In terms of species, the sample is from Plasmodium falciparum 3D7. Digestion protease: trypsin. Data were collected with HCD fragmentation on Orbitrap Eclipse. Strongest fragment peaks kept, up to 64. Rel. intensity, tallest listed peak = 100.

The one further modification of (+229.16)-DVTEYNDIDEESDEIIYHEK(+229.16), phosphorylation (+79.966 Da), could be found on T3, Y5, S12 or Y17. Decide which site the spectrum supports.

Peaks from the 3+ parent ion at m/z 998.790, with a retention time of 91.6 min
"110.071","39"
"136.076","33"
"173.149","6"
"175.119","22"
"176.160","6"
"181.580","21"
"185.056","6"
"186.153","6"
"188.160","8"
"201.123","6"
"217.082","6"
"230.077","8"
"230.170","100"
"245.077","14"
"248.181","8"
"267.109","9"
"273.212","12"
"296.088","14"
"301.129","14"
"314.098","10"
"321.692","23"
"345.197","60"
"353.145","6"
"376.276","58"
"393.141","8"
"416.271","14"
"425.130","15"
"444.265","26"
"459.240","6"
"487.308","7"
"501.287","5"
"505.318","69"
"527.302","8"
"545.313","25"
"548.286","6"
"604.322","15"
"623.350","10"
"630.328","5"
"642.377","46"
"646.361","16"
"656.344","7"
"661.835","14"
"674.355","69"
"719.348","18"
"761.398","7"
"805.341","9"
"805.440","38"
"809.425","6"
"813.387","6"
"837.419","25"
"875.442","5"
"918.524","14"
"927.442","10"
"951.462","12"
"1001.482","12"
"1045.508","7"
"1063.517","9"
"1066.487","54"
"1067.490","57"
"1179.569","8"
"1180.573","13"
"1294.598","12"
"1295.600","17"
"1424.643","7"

Position of the modification: S12. Written out: (+229.16)-DVTEYNDIDEES(+79.97)DEIIYHEK(+229.16). The observation of y4+ at 805.440 and y5+ at 918.524 is consistent with S12 and inconsistent with Y17. There is a fit between b5+ at 837.419, b6+ at 951.462 and b7+ at 1066.487 and S12, and none between b5+ at 837.419, b6+ at 951.462 and b7+ at 1066.487 and Y5. The observation of b3+ at 545.313, b4+ at 674.355 and b7+ at 1066.487 is consistent with S12 and inconsistent with T3.

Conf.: 99%
Fragment assignments:
y1+ 376.276
y2+ 505.318
y3+ 642.377
y3++ 321.692
y4+ 805.440
y5+ 918.524
b1+ 345.197
b2+ 444.265
b3+ 545.313
b4+ 674.355
b5+ 837.419
b6+ 951.462
b7+ 1066.487
b8+ 1179.569
b9+ 1294.598
y2-H2O+ 487.308
b3-H2O+ 527.302
b4-H2O+ 656.344
a2+ 416.271
a4+ 646.361
a5+ 809.425
int(VT) 201.123
int(DE-CO) 217.082
int(ND) 230.077
int(DE) 245.077
int(HE) 267.109
int(YH) 301.129
int(YND) 393.141
immonium H 110.071
immonium Y 136.076
tag ion 230.170
b7+ isotope 1067.490
b9+ isotope 1295.600